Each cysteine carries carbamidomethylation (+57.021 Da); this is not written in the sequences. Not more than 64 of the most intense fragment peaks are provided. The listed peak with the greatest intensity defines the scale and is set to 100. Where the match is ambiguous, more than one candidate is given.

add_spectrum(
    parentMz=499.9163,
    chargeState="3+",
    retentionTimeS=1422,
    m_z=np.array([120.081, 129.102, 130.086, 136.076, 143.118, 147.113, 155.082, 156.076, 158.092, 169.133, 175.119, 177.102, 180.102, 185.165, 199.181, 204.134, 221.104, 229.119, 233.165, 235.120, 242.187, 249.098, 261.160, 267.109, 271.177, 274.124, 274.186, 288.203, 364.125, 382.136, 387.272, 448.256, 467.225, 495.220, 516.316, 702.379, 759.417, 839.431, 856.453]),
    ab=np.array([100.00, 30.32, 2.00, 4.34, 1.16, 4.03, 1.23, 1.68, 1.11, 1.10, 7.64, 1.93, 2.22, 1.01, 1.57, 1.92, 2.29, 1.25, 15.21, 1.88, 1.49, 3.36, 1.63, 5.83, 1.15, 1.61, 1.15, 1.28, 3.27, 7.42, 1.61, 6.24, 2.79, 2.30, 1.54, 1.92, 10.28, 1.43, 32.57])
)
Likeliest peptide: FLDEHPGGEEVLR
Estimated probability: 0.99
Mods: none; Error: +0.7 ppm; Matched intensity: 71%; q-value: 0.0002; Residues whose order the peaks leave open: F1-L2, D3-H5, P6-G7, G8-E9
Labelled peaks: imm. F 120.08, PG internal 155.08, y1-NH3 158.09, y1 175.12, LD internal 229.12, a2 233.17, HP internal 235.12, EH-H2O internal 249.10, b2 261.16, EH internal 267.11, y2-NH3 271.18, y2 288.20, DEH-H2O internal 364.13, DEH internal 382.14, y3 387.27, LDEH internal 495.22, y4 516.32, y6 702.38, y8-NH3 839.43, y8 856.45

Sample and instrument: The sample material stems from Gallus gallus. The protease here was trypsin. Acquired on Q Exactive HF with HCD.